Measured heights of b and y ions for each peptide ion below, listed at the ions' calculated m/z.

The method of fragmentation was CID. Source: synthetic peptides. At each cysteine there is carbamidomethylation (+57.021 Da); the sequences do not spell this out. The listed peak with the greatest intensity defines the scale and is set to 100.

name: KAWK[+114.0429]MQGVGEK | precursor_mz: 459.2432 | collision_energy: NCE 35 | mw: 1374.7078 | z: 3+
Peak m/z;Abund %;Annotation
147.11;3;y1
200.14;5;b2
276.16;1;y2
309.17;6;y6²⁺
314.68;18;b4²⁺
333.18;25;y3
374.69;20;y7²⁺
380.20;25;b5²⁺
386.22;31;b3
432.25;12;y4
444.23;52;b6²⁺
472.74;3;b7²⁺
489.27;100;y5
495.76;21;y8²⁺
522.28;11;b8²⁺
550.79;1;b9²⁺
588.80;12;y9²⁺
615.31;14;b10²⁺
617.33;35;y6
624.31;27;y10²⁺
628.36;12;b4
748.37;13;y7
759.40;8;b5

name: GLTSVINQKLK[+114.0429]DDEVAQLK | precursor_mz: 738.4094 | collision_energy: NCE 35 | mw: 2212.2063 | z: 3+
Peak m/z;Abund %;Annotation
272.16;2;b3
458.26;3;b5
459.29;4;y4
558.36;3;y5
571.34;3;b6
580.30;5;y9²⁺
636.84;5;y10²⁺
648.89;3;b11²⁺
685.39;1;b7
687.40;4;y6
700.89;13;y11²⁺
706.40;6;b12²⁺
764.92;3;y12²⁺
802.43;6;y7
813.45;5;b8
821.94;40;y13²⁺
828.43;2;b14²⁺
877.97;1;b15²⁺
878.48;100;y14²⁺
913.49;1;b16²⁺
917.46;9;y8
928.02;19;y15²⁺
941.54;2;b9
971.53;19;y16²⁺
977.52;3;b17²⁺
1022.06;11;y17²⁺
1034.06;1;b18²⁺
1054.63;3;b10
1159.60;3;y9

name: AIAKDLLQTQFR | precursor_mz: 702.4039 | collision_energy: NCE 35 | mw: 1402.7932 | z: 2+
Peak m/z;Abund %;Annotation
256.17;2;b3
322.19;8;y2
384.26;3;b4
427.26;2;b8²⁺
450.25;10;y3
499.29;17;b5
541.81;7;b10²⁺
551.29;38;y4
574.82;49;y9²⁺
610.34;80;y10²⁺
612.37;17;b6
615.35;2;b11²⁺
666.89;8;y11²⁺
679.35;57;y5
725.46;14;b7
792.44;55;y6
853.51;10;b8
905.52;50;y7
954.56;4;b9
1020.55;100;y8
1082.62;4;b10
1148.64;10;y9
1219.68;13;y10
1229.69;4;b11

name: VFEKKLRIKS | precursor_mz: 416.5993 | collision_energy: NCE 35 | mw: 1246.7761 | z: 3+
Peak m/z;Abund %;Annotation
234.14;5;y2
247.14;12;b2
308.71;6;y5²⁺
316.69;4;b5²⁺
347.23;2;y3
372.76;17;y6²⁺
373.23;17;b6²⁺
376.19;10;b3
436.81;35;y7²⁺
451.28;2;b7²⁺
501.33;88;y8²⁺
503.33;27;y4
504.28;5;b4
507.83;13;b8²⁺
571.87;94;b9²⁺
574.86;100;y9²⁺
616.41;10;y5
632.38;4;b5
744.51;6;y6
745.46;4;b6

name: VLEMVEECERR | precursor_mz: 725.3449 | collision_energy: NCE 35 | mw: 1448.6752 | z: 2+
Peak m/z;Abund %;Annotation
213.16;10;b2
331.22;39;y2
342.20;24;b3
375.17;12;y5²⁺
439.69;2;y6²⁺
460.26;2;y3
473.24;18;b4
489.23;8;y7²⁺
554.75;100;y8²⁺
572.31;11;b5
619.27;27;y9²⁺
620.29;30;y4
638.29;2;b10²⁺
675.81;18;y10²⁺
701.35;11;b6
749.34;22;y5
830.40;7;b7
878.38;5;y6
977.45;4;y7
990.43;5;b8
1108.49;2;y8
1119.47;13;b9
1237.53;1;y9
1275.57;35;b10

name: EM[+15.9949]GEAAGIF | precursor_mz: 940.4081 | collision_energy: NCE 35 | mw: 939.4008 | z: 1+
Peak m/z;Abund %;Annotation
334.11;1;b3
463.15;3;b4
478.27;2;y5
534.19;3;b5
605.22;9;b6
662.24;8;b7
664.33;5;y7
775.33;100;b8

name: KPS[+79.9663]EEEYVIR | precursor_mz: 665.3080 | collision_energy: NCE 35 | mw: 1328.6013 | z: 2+
Peak m/z;Abund %;Annotation
226.15;77;b2
288.20;12;y2
387.27;11;y3
390.64;1;b6²⁺
521.71;1;b8²⁺
522.20;4;b4
550.33;34;y4
552.73;18;y8²⁺
578.25;1;b9²⁺
601.26;77;y9²⁺
651.24;9;b5
679.38;22;y5
780.28;10;b6
808.42;22;y6
937.46;58;y7
943.34;8;b7
1042.41;9;b8
1104.46;100;y8
1155.50;10;b9
1201.51;4;y9